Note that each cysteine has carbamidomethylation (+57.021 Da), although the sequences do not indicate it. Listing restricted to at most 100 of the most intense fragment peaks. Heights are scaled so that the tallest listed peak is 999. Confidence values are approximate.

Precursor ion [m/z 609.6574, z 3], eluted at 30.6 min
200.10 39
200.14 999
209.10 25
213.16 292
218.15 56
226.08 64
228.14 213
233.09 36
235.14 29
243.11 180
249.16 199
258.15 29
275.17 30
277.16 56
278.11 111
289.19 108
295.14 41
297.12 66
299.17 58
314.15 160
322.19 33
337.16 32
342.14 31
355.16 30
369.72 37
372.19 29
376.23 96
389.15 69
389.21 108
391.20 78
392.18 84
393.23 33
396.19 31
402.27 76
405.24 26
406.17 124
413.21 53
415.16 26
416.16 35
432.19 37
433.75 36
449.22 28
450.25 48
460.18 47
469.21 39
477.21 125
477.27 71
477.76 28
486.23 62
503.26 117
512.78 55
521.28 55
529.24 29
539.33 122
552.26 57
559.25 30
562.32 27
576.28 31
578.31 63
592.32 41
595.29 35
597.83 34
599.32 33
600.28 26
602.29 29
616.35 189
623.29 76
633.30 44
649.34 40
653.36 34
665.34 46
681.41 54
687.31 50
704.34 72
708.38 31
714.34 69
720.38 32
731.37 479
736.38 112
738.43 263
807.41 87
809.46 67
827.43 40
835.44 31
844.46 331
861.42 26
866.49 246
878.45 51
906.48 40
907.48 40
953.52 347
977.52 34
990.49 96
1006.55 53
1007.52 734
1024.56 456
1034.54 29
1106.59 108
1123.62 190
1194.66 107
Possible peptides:
1) NIYNQAVASGAGAAHIAAK, 0.99
Modifications: none | Chemical formula: C79H127N25O25 | Calculated mass: 1825.9435 Da | Share of listed intensity explained: 51% | Backbone bonds with an ion: 14 of 18 | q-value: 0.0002 | Protein match: Inter-alpha-trypsin inhibitor heavy chain H4-like isoform X1 (LOC113522488, A0A6J3CFW0) | Residues: 132-150 | Organism: Galleria mellonella | Neutral mass: 1825.950 Da
Annotation: a2 at 200.14, y12 at 1024.56, y11 at 953.52, y8 at 738.43, y10 at 866.49, b2 at 228.14, int(IY-CO) at 249.16, y13 at 1123.62, int(NQ) at 243.11, int(NQA) at 314.15, int(YNQ) at 406.17, y5 at 539.33, int(YN) at 278.11, y3 at 289.19, y13-NH3 at 1106.59, y14 at 1194.66, b3 at 391.20, y4 at 402.27, b6 at 704.34, y9 at 809.46, int(QAV) at 299.17, y2 at 218.15, int(IY) at 277.16, y12²⁺ at 512.78, y7 at 681.41, int(NQAV) at 413.21, y12-H2O at 1006.55, b6-NH3 at 687.31, b5 at 633.30, int(QA) at 200.10, y8²⁺ at 369.72, y10²⁺ at 433.75, y14²⁺ at 597.83, y15-NH3²⁺ at 653.36, int(AAHI) at 393.23, int(AHI) at 322.19, int(VAS) at 258.15, y13²⁺ at 562.32, y9²⁺ at 405.24, int(AH) at 209.10
Likely co-fragmented peptide: IVYLDLNNQK, charge 2, m/z 610.34; its peaks: b2 at 213.16, y2 at 275.17, b3 at 376.23, y3 at 389.21, y4 at 503.26, y5 at 616.35, y6 at 731.37, y7 at 844.46, y8 at 1007.52

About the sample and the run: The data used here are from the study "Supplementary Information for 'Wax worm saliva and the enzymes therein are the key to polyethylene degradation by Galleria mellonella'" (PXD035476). The sample was obtained from Galleria mellonella. Recorded for this sample: material: saliva; time: larva; medium: beeswax. enzyme=trypsin. Recorded on Q Exactive HF.